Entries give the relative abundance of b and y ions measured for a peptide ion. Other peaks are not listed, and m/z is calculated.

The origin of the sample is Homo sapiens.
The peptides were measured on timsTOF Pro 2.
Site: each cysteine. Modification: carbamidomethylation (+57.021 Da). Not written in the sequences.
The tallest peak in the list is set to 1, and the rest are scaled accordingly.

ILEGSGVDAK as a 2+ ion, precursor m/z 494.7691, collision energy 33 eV
* 333.177: 0.61 y3
* 432.245: 0.46 y4
* 489.267: 0.31 y5
* 576.299: 1.00 y6
* 633.320: 0.77 y7
* 762.363: 0.32 y8
* 875.447: 0.39 y9

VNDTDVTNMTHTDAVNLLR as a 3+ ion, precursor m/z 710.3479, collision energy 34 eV
* 214.119: 0.12 b2
* 329.146: 0.31 b3
* 401.287: 0.30 y3
* 430.193: 0.28 b4
* 515.330: 0.27 y4
* 519.788: 0.38 y9 2+
* 545.220: 0.12 b5
* 570.312: 0.34 y10 2+
* 614.398: 0.18 y5
* 685.436: 0.27 y6
* 692.854: 0.31 y12 2+
* 743.378: 1.00 y13 2+
* 792.912: 0.26 y14 2+
* 800.462: 0.18 y7
* 850.425: 0.25 y15 2+
* 900.949: 0.38 y16 2+
* 901.510: 0.23 y8
* 958.463: 0.28 y17 2+
* 1015.484: 0.15 y18 2+
* 1038.569: 0.32 y9
* 1139.617: 0.17 y10
* 1270.657: 0.22 y11

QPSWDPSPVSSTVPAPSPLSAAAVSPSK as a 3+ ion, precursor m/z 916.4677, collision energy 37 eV
* 514.293: 0.92 y11 2+
* 517.298: 0.51 y5
* 557.809: 0.64 y12 2+
* 606.335: 0.74 y13 2+
* 614.257: 0.09 b5
* 690.380: 0.75 y15 2+
* 730.409: 0.55 y8
* 739.914: 1.00 y16 2+
* 790.438: 0.10 y17 2+
* 798.342: 0.17 b7
* 817.441: 0.28 y9
* 994.463: 0.53 b9
* 1027.578: 0.23 y11
* 1067.573: 0.53 y23 2+
* 1081.495: 0.33 b10
* 1114.610: 0.36 y12
* 1211.663: 0.75 y13
* 1269.575: 0.27 b12
* 1282.700: 0.50 y14
* 1368.643: 0.52 b13
* 1379.753: 0.41 y15
* 1536.733: 0.08 b15

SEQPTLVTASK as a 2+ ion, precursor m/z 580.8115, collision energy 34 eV
* 217.082: 0.62 b2
* 234.145: 0.42 y2
* 305.182: 0.36 y3
* 345.140: 0.51 b3
* 406.230: 0.36 y4
* 505.298: 0.41 y5
* 618.382: 0.29 y6
* 719.430: 0.22 y7
* 816.483: 1.00 y8
* 856.441: 0.09 b8
* 944.541: 0.08 y9
* 1014.510: 0.19 b10

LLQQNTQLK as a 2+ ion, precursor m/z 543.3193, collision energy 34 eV
* 260.197: 1.00 y2
* 388.255: 0.39 y3
* 489.303: 0.54 y4
* 603.346: 0.39 y5
* 698.383: 0.09 b6
* 731.405: 0.45 y6
* 859.463: 0.56 y7

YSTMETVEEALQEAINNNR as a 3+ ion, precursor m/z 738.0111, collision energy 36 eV
* 259.128: 0.27 y4 2+
* 289.162: 0.19 y2
* 403.205: 0.26 y3
* 415.709: 0.23 y7 2+
* 483.191: 0.14 b4
* 517.248: 1.00 y4
* 536.281: 0.25 y9 2+
* 612.233: 0.26 b5
* 630.332: 0.23 y5
* 701.369: 0.51 y6
* 812.349: 0.07 b7
* 830.411: 0.38 y7
* 941.392: 0.24 b8
* 958.470: 0.14 y8
* 1070.435: 0.14 b9
* 1071.554: 0.10 y9
* 1141.472: 0.03 b10
* 1142.591: 0.20 y10
* 1254.556: 0.12 b11
* 1271.634: 0.15 y11
* 1382.614: 0.12 b12
* 1400.676: 0.08 y12
* 1511.657: 0.15 b13

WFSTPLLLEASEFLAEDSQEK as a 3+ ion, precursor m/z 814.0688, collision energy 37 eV
* 276.155: 0.32 y2
* 334.155: 0.58 b2
* 404.214: 0.74 y3
* 491.246: 0.69 y4
* 522.235: 0.72 b4
* 606.273: 0.73 y5
* 732.372: 0.63 b6
* 735.316: 0.63 y6
* 806.353: 0.72 y7
* 845.456: 1.00 b7
* 919.437: 0.55 y8
* 958.540: 0.38 b8
* 1010.510: 0.55 y18 2+
* 1066.505: 0.74 y9
* 1087.582: 0.25 b9
* 1158.619: 0.88 b10
* 1195.548: 0.61 y10
* 1282.580: 0.40 y11
* 1353.617: 0.83 y12
* 1374.694: 0.27 b12

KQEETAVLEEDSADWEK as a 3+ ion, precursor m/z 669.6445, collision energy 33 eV
* 276.155: 0.40 y2
* 386.203: 0.30 b3
* 393.703: 0.46 b7 2+
* 462.235: 0.34 y3
* 577.262: 0.15 y4
* 616.294: 0.38 b5
* 648.299: 0.30 y5
* 687.331: 0.11 b6
* 735.331: 1.00 y6
* 786.399: 0.84 b7
* 850.358: 0.61 y7
* 899.483: 0.21 b8
* 930.910: 0.54 b16 2+
* 979.400: 0.12 y8
* 1028.526: 0.27 b9
* 1108.443: 0.21 y9
* 1221.527: 0.35 y10

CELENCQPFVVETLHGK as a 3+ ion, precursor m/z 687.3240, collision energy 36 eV
* 290.081: 1.00 b2
* 341.193: 0.62 y3
* 392.222: 0.17 y7 2+
* 403.165: 0.29 b3
* 454.277: 0.26 y4
* 515.290: 0.27 y9 2+
* 532.207: 0.61 b4
* 555.325: 0.31 y5
* 563.816: 0.64 y10 2+
* 646.250: 0.67 b5
* 684.367: 0.36 y6
* 783.436: 0.25 y7
* 806.281: 0.30 b6
* 882.504: 0.59 y8
* 934.339: 0.54 b7
* 1029.573: 0.33 y9
* 1126.625: 0.56 y10
* 1178.460: 0.37 b9
* 1277.529: 0.15 b10
* 1376.597: 0.16 b11

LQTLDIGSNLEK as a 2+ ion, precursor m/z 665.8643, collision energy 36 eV
* 389.239: 0.94 y3
* 571.309: 0.45 b5
* 647.336: 1.00 y6
* 684.393: 0.47 b6
* 760.420: 0.70 y7
* 875.447: 0.43 y8
* 988.531: 0.94 y9
* 1089.579: 0.37 y10

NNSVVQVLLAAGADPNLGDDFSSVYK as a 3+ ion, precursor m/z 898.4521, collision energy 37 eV
* 229.093: 0.88 b2
* 310.176: 0.54 y2
* 316.125: 0.82 b3
* 409.245: 0.90 y3
* 415.194: 0.34 b4
* 496.277: 0.82 y4
* 514.262: 0.84 b5
* 583.309: 0.37 y5
* 642.321: 0.69 b6
* 671.320: 0.58 y12 2+
* 728.833: 0.92 y13 2+
* 730.377: 0.42 y6
* 741.389: 0.12 b7
* 792.862: 0.99 y15 2+
* 828.381: 0.84 y16 2+
* 854.473: 0.75 b8
* 863.900: 1.00 y17 2+
* 960.431: 0.68 y8
* 967.557: 0.23 b9
* 1017.452: 0.56 y9
* 1038.594: 0.54 b10
* 1090.547: 0.54 y21 2+
* 1109.631: 0.80 b11
* 1130.536: 0.29 y10
* 1140.081: 0.85 y22 2+
* 1166.653: 0.47 b12
* 1341.632: 0.42 y12
* 1352.717: 0.26 b14
* 1456.659: 0.26 y13
* 1527.696: 0.40 y14

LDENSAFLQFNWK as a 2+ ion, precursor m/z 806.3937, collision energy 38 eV
* 229.118: 0.25 b2
* 333.192: 0.15 y2
* 358.161: 0.11 b3
* 447.235: 0.16 y3
* 472.204: 0.12 b4
* 559.236: 0.29 b5
* 594.303: 0.29 y4
* 630.273: 0.17 b6
* 722.362: 0.51 y5
* 777.341: 0.23 b7
* 835.446: 1.00 y6
* 890.425: 0.07 b8
* 982.515: 0.41 y7
* 1018.484: 0.19 b9
* 1053.552: 0.19 y8
* 1140.584: 0.48 y9
* 1254.627: 0.21 y10
* 1383.669: 0.25 y11
* 1465.675: 0.03 b12
* 1498.696: 0.03 y12

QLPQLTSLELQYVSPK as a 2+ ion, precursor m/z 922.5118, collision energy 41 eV
* 593.329: 1.00 y5
* 721.388: 0.78 y6
* 834.472: 0.72 y7
* 1076.599: 0.40 y9
* 1163.631: 0.13 y10
* 1264.678: 0.60 y11
* 1513.826: 0.67 b13